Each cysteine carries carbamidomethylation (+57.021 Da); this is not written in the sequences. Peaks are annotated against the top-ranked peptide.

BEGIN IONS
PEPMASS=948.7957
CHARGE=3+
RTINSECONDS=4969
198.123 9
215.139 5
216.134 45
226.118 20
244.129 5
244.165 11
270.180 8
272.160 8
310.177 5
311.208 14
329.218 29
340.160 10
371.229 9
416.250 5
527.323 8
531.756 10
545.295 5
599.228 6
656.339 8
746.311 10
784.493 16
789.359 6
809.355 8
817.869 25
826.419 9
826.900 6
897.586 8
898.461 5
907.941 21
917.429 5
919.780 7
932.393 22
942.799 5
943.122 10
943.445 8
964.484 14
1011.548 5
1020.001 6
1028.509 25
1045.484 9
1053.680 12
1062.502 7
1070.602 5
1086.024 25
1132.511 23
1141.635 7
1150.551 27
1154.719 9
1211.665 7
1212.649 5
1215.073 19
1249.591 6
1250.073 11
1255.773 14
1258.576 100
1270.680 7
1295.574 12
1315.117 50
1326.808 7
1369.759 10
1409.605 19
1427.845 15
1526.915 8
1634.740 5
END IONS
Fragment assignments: 198.123 (b2-H2O) | 216.134 (b2) | 311.208 (b3-H2O) | 329.218 (b3) | 416.250 (b4) | 531.756 (y8^2) | 545.295 (b5) | 789.359 (b7) | 826.419 (y13^2) | 907.941 (y14^2) | 917.429 (b8) | 919.780 (y22^3) | 942.799 (parent-H2O^3) | 943.122 (parent-NH3^3) | 964.484 (y15^2) | 1020.001 (y16-NH3^2) | 1028.509 (y16^2) | 1045.484 (y8-NH3) | 1062.502 (y8) | 1086.024 (y17^2) | 1150.551 (y18^2) | 1215.073 (y19^2) | 1249.591 (y20-H2O^2) | 1250.073 (y20-NH3^2) | 1258.576 (y20^2) | 1315.117 (y21^2)
Shortlist:
1. SKISEEDQLYTFILDEEREALCR, probability 90%
Mods: only the fixed ones
Formula: C122H194N32O44S
Calculated mass: 2843.3647 Da
Observed mass: 2843.365 Da

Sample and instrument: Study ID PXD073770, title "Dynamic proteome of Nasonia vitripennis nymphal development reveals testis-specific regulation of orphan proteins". Sample source (organism): Nasonia vitripennis. enzyme=trypsin. Data were collected on Q Exactive HF.